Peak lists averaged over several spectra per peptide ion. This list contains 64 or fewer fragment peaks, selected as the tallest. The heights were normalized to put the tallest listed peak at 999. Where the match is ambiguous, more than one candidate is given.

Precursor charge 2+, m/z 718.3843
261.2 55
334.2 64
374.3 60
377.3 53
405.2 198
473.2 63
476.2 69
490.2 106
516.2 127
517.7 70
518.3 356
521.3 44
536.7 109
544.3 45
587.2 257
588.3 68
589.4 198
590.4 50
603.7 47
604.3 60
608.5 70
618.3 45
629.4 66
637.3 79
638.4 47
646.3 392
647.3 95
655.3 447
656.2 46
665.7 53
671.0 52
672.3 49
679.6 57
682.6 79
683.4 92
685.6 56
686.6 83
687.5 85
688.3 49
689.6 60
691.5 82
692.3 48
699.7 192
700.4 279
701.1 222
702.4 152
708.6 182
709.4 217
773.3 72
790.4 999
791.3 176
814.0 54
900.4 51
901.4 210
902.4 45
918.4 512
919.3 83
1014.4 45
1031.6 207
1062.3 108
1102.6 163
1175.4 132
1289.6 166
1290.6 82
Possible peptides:
1) GYIALQAPTM[Oxidation]LNK - very high
Modifications: oxidation on M10 | Chemical formula: C64H106N16O19S | Calculated monoisotopic mass: 1434.7541 Da | Backbone bonds with an ion: 9 of 12 | Protein: Serine--tRNA ligase, cytoplasmic (SPAC29A4.15, O14018) | Position in protein: 195-207 | Species: Schizosaccharomyces pombe
Identified fragments: 261.2 is y(2), 374.3 is y(3), 521.3 is y(4), 790.4 is y(7), 918.4 is y(8), 1031.6 is y(9), 516.2 is y(9)²⁺, 1102.6 is y(10), 608.5 is y(11)²⁺, 334.2 is b(3), 405.2 is b(4), 518.3 is b(5), 646.3 is b(6), 1289.6 is b(12), 604.3 is y(5)-H2O, 702.4 is y(6)-NH3, 773.3 is y(7)-NH3, 900.4 is y(8)-H2O, 901.4 is y(8)-NH3, 1014.4 is y(9)-NH3, 629.4 is b(6)-NH3, 700.4 is b(7)-NH3, 377.3 is a(4), 490.2 is a(5), 618.3 is a(6), 709.4 is prec-H2O²⁺, 647.3 is b(6)+i, 791.3 is y(7)+i, 902.4 is y(8)-NH3+i, 919.3 is y(8)+i, 1290.6 is b(12)+i

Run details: The sample was sourced from Schizosaccharomyces pombe. Fragmentation was done with CID. Expect fragment mass errors of up to 0.5 m/z.